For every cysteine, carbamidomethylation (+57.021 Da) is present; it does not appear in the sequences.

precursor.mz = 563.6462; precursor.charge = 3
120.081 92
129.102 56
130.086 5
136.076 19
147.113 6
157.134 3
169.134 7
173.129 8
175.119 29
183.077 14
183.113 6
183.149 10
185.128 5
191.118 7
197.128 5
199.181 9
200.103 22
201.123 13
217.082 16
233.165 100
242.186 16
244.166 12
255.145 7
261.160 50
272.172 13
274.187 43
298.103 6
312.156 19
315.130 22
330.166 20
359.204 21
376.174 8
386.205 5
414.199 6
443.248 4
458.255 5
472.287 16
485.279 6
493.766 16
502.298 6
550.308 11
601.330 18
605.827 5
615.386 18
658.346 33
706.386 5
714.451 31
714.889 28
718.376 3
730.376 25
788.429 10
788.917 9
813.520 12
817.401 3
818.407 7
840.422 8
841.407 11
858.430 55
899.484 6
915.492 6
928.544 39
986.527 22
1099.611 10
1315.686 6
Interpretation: IFISELKQEELSPR
Confidence: 99%
PTMs: none; Precursor error: +1.4 ppm; Intensity explained: 62%; Bond coverage: 12 of 13; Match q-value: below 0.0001; Protein match: 2-oxoadipate dioxygenase/decarboxylase (MXAN_0331, Q1DFG8); Taxon: Myxococcus xanthus; Order taken from the database: S4-E5
Peak labels: {"233.165": "a2", "120.081": "imm. F", "858.430": "y7", "261.160": "b2", "658.346": "y11++", "175.119": "y1", "714.889": "y12++", "730.376": "y6", "986.527": "y8", "359.204": "y3", "330.166": "internal-ISE", "312.156": "internal-ISE-H2O", "601.330": "y5", "242.186": "internal-LK", "472.287": "y4", "493.766": "y8++", "217.082": "internal-SE", "201.123": "internal-IS", "272.172": "y2", "550.308": "y9++", "841.407": "y7-NH3", "1099.611": "y9", "788.429": "y13++", "173.129": "internal-IS-CO", "840.422": "y7-H2O", "255.145": "y2-NH3", "1315.686": "y11", "183.113": "internal-IS-H2O", "605.827": "y10-H2O++", "386.205": "internal-KQE", "443.248": "internal-ISEL"}
Probably mixed in: AQDVVILDVR, charge 2, m/z 564.33; its peaks: b2 200.103, y2 274.187, b3 315.130, b4 414.199, y4 502.298, y5 615.386, y6 714.451, y7 813.520, y8 928.544

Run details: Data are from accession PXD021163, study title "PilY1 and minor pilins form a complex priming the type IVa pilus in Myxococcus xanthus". Organism of origin: Myxococcus xanthus DK 1622. Experimental condition: strain: DK1622 derivative. Proteins were subjected to digestion with trypsin. Instrument of acquisition: Q Exactive.